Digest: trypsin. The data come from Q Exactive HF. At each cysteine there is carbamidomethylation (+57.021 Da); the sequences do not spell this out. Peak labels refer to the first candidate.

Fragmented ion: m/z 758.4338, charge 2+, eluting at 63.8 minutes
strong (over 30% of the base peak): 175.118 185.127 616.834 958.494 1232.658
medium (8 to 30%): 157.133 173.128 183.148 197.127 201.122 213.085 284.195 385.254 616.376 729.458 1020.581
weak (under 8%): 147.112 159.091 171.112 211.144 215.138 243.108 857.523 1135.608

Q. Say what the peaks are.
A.
- 175.118: y1 +R
- 616.376: y6
- 729.458: y7 +L
- 857.523: y8 +Q
- 1020.581: y9 +Y
- 1135.608: y10 +D
- 1232.658: y11 +P
- 616.834: y11(2+)
- 185.127: b2 +AI
- 284.195: b3 +V
- 157.133: a2
- 171.112: internal IG
- 173.128: internal LS-CO
- 197.127: internal VP
- 201.122: internal LS
- 213.085: internal PD

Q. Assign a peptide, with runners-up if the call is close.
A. AIVPDYQLSLAIGR
Estimated probability: 0.99
Could also be: -

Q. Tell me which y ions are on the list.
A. y1, y6, y7, y8, y9, y10 and y11.